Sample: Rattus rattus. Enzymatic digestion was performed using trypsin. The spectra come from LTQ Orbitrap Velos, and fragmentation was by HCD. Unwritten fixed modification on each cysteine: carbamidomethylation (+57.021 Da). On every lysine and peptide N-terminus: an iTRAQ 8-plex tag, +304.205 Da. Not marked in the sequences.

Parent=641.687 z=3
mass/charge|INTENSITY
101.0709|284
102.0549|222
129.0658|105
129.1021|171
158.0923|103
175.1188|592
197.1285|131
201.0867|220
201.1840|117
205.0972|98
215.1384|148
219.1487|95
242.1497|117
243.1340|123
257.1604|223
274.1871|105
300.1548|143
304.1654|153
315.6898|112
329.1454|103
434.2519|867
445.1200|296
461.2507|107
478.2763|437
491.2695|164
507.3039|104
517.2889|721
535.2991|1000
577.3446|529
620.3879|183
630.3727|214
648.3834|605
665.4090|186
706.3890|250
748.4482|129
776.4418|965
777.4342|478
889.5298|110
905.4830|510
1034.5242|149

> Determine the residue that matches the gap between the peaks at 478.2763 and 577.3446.
Subtraction gives 99.0683, which matches the residue mass of valine (V) (99.0684).

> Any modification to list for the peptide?
No, none.

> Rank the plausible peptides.
ETLQLEGAAEVGFVR (99%)

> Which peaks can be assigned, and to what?
101.0709 is Imm-Q, 102.0549 is Imm-E, 129.0658 is internal GA, 158.0923 is y1-NH3, 175.1188 is y1, 197.1285 is internal TL-H2O, 201.0867 is internal AE, 205.0972 is internal GF, 215.1384 is internal TL, 242.1497 is internal LQ, 243.1340 is internal LE, 257.1604 is y2-NH3, 274.1871 is y2, 300.1548 is internal LEG, 304.1654 is internal VGF, 329.1454 is internal EGAA, 434.2519 is b1, 461.2507 is y4-NH3, 478.2763 is y4, 507.3039 is a2, 517.2889 is b2-H2O, 535.2991 is b2, 577.3446 is y5, 620.3879 is a3, 630.3727 is b3-H2O, 648.3834 is b3, 706.3890 is y6, 748.4482 is a4, 776.4418 is b4, 777.4342 is y7, 889.5298 is b5, 905.4830 is y9, 1034.5242 is y10

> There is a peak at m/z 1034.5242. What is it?
Peak at m/z 1034.5242, assigned y10: the last 10 residues (EGAAEVGFVR), charge 1+.